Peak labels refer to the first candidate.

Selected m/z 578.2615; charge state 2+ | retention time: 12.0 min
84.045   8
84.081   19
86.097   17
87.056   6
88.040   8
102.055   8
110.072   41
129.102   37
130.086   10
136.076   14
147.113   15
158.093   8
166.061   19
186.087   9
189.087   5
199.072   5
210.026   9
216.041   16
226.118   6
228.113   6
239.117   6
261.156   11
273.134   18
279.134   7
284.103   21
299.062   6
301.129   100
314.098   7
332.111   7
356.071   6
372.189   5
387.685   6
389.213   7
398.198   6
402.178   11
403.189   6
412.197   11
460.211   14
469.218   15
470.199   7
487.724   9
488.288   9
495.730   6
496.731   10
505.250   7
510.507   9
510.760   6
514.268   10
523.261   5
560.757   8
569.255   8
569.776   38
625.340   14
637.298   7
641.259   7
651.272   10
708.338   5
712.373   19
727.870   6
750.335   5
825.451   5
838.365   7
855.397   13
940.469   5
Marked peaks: 470.199 y4 | 641.259 y6 | 855.397 y8 | 496.731 y9^2+ | 301.129 b2 | 402.178 b3 | 412.197 b7^2+ | 469.218 b8^2+ | 838.365 y8-NH3 | 487.724 y9-H2O^2+ | 403.189 b7-H2O^2+ | 460.211 b8-H2O^2+ | 495.730 b9-H2O^2+ | 273.134 a2 | 569.255 parent-H2O^2+ | 158.093 internal NA-CO | 186.087 internal NA | 84.045 imm. E-H2O | 86.097 imm. L/I | 87.056 imm. N | 102.055 imm. E | 110.072 imm. H | 136.076 imm. Y
Sequence: YHTINGHNAE
Est. probability: 0.99
Formula: C49H70N16O17 | Matched intensity: 45% | Backbone bonds with an ion: 7 of 9 | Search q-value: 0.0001 | Organism: Homo sapiens | Neutral mass: 1154.508 Da | Residues the ladder does not order: N5-G6, A9-E10

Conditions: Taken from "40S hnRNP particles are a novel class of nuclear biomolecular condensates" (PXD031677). The sample was taken from Homo sapiens. Digested with trypsin.